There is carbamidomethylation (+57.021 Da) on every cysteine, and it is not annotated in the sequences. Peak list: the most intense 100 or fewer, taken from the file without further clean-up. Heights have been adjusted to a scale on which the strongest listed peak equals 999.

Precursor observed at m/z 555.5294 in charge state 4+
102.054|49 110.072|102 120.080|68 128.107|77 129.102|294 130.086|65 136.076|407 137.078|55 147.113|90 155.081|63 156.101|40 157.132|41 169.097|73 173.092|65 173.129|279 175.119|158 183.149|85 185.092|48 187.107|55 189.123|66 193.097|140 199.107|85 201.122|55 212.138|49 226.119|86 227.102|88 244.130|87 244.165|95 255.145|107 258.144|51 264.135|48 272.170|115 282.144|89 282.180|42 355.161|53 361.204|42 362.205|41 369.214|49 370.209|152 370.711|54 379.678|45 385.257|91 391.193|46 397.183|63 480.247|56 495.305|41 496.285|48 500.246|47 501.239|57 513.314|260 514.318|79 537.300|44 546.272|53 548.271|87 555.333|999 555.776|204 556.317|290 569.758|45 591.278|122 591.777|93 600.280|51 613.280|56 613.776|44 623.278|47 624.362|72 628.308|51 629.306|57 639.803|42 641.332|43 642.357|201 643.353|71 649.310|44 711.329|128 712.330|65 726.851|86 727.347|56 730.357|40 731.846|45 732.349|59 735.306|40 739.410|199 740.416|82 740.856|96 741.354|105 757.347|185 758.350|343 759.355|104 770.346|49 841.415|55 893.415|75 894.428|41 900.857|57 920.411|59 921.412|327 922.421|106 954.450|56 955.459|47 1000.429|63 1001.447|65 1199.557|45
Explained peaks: 175.119: y1 | 272.170: y2 | 385.257: y3 | 513.314: y4 | 642.357: y5 | 739.410: y6 | 370.209: y6^2 | 1000.429: b8 | 1199.557: b10 | 600.280: b10^2 | 740.856: b13^2 | 255.145: y2-NH3 | 495.305: y4-H2O | 496.285: y4-NH3 | 361.204: y6-H2O^2 | 537.300: y10-H2O^2 | 397.183: b3-H2O | 623.278: b5-H2O | 591.278: b10-H2O^2 | 639.803: b11-H2O^2 | 731.846: b13-H2O^2 | 102.054: a1 | 264.135: int. PPS-H2O | 282.144: int. PPS | 355.161: int. PEQ | 370.711: y6^2 isotope | 514.318: y4 isotope | 591.777: b10-H2O^2 isotope | 732.349: b13-H2O^2 isotope | 740.416: y6 isotope | 741.354: b13^2 isotope
Assignment: EERPEETEKAPPSPEQLPR (confidence 99%)
Chemical formula: C94H151N27O35
Theoretical neutral mass: 2218.0866 Da
Mass error: +0.9 ppm
Matched intensity: 28%
Cleavages seen: 8 of 18
Precursor neutral mass: 2218.088 Da
Probable co-eluting peptide: SIGYDDTDESHCAEHIESR [z=4] - 201.122: b2 | 258.144: b3 | 391.193: y3 | 841.415: y7 | 1001.447: y8

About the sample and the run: Sample conditions: run type: standard. The peptide ions were fragmented by HCD. The sample consists of synthetic peptides.